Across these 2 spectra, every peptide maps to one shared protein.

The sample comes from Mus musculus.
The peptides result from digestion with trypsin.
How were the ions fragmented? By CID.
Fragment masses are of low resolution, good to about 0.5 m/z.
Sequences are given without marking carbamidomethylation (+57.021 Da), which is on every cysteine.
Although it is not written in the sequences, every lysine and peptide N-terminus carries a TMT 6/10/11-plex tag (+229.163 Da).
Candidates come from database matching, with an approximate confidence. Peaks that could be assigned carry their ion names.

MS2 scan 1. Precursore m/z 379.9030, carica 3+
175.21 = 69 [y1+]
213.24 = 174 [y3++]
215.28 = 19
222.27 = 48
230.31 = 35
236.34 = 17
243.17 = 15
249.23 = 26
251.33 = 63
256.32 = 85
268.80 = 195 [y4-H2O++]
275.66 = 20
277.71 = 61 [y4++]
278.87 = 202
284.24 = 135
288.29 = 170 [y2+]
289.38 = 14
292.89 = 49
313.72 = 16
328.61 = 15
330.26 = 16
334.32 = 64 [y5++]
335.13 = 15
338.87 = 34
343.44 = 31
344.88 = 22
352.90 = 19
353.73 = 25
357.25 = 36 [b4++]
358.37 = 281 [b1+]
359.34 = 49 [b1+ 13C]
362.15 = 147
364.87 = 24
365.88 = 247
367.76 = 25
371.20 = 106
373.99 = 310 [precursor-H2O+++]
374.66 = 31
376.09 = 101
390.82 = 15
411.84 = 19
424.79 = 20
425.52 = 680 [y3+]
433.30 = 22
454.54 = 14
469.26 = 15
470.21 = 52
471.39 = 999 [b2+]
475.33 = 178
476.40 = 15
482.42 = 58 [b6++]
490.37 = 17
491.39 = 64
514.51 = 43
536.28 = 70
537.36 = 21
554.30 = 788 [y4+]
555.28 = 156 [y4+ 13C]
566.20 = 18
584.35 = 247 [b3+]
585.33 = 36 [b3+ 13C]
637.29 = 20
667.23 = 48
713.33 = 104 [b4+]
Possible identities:
- QLIEHLR - 99%

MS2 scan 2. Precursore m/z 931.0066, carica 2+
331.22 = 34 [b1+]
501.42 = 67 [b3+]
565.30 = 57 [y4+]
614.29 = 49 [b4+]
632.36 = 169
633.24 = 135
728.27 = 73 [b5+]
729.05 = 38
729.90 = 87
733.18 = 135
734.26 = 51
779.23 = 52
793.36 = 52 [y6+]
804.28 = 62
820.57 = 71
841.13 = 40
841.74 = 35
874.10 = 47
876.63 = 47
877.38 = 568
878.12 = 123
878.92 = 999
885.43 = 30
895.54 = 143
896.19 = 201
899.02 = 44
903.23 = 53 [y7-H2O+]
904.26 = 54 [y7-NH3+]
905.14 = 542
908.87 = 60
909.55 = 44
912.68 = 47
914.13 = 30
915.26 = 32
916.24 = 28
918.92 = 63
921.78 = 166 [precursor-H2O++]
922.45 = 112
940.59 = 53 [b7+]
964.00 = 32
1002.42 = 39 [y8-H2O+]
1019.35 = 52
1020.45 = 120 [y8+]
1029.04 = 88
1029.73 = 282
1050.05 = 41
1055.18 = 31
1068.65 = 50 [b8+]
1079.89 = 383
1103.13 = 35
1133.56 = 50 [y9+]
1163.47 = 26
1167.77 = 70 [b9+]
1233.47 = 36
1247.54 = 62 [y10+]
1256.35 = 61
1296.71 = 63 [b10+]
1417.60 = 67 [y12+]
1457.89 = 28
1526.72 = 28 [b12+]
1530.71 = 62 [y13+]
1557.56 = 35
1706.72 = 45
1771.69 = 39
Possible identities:
- TLGINLVQVETECR - 99%

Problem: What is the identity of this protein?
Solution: Coiled-coil domain-containing protein 22 (Ccdc22, Q9JIG7).

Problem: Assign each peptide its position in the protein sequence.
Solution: QLIEHLR (251-257), TLGINLVQVETECR (357-370).

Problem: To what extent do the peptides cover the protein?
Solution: A total of 21 of 627 residues (3%).